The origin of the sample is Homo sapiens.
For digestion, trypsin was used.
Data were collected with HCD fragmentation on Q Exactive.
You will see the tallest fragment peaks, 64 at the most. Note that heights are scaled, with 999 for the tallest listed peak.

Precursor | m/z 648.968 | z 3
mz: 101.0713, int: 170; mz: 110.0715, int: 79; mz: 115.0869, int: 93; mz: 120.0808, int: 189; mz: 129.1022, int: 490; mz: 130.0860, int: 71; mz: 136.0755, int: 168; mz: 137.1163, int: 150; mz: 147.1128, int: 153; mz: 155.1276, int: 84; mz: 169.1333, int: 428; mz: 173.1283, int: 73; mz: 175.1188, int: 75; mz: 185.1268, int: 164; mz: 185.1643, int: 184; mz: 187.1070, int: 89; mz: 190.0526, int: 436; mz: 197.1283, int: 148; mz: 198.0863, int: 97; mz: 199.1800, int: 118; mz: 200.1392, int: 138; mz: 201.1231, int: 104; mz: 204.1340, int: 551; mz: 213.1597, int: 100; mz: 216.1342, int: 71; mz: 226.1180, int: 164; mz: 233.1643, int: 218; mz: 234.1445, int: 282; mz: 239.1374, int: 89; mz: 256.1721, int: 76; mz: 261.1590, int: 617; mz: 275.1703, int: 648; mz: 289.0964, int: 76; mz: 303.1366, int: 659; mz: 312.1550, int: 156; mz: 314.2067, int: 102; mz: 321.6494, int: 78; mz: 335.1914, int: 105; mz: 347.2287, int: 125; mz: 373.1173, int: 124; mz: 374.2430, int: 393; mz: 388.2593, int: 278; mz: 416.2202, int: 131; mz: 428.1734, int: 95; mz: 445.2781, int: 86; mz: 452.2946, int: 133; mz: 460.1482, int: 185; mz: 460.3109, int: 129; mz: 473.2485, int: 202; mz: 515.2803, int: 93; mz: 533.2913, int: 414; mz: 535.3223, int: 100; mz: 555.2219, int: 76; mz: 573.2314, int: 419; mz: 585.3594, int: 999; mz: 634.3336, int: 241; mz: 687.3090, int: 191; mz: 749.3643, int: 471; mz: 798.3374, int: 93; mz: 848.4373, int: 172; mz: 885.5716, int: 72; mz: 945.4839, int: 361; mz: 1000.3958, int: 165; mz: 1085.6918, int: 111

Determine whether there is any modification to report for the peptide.
Yes. On the peptide: carbamidomethylation on C3.

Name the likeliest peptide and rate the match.
IPC(+57.02)DSPQSDPVDTPTSTK
Reliability: 98%

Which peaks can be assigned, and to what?
y1 +K (147.1128), y3 +ST (335.1914), y5 +PT (533.2913), y6 +T (634.3336), y7 +D (749.3643), y8 +V (848.4373), y9 +P (945.4839), y9 2+ (473.2485), b5 (573.2314), b7 +PQ (798.3374), b9 +SD (1000.3958), y1-H2O (129.1022), y1-NH3 (130.0860), y5-H2O (515.2803), b5-H2O (555.2219), int. DPV (312.1550), int. PC(+57.02)D (373.1173), int. DSPQ (428.1734), int. PC(+57.02)DS (460.1482), immonium Q (101.0713)

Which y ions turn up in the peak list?
y1, y3, y5, y6, y7, y8 and y9.

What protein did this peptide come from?
Proliferation marker protein Ki-67 (MKI67, P46013), residues 1249 to 1266.

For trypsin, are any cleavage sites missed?
Zero missed sites.

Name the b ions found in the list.
b5, b7 and b9.